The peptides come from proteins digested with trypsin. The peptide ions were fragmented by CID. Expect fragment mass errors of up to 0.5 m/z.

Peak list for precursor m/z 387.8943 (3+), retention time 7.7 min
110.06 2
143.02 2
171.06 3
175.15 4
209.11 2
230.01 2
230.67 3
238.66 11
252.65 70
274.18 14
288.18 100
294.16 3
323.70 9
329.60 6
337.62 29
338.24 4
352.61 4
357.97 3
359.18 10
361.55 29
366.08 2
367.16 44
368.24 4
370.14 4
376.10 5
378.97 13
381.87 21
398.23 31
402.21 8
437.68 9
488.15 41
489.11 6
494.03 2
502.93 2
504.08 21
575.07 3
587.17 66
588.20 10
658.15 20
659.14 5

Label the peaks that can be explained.
ion	m/z
y(1) +R	175.15
y(2) +L	288.18
y(3) +A	359.18
y(4) +E	488.15
y(5) +V	587.17
y(5)^2+	294.16
y(6) +A	658.15
y(6)^2+	329.60
y(7)^2+ +H	398.23
b(1) +[+229.1629]-H	367.16
b(2) +H	504.08
b(2)^2+	252.65
b(3) +A	575.07
b(4)^2+ +V	337.62
b(5)^2+ +E	402.21
b(6)^2+ +A	437.68
p-18^3+	381.87
H immonium	110.06
b(1) iso1	368.24
y(4) iso1	489.11
y(5) iso1	588.20
y(6) iso1	659.14

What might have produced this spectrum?
[+229.1629]-HHAVEALR
Assignment confidence: 0.99

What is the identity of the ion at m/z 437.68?
Assignment for m/z 437.68: b(6)^2+, i.e. the first 6 residues (HHAVEA), charge 2+.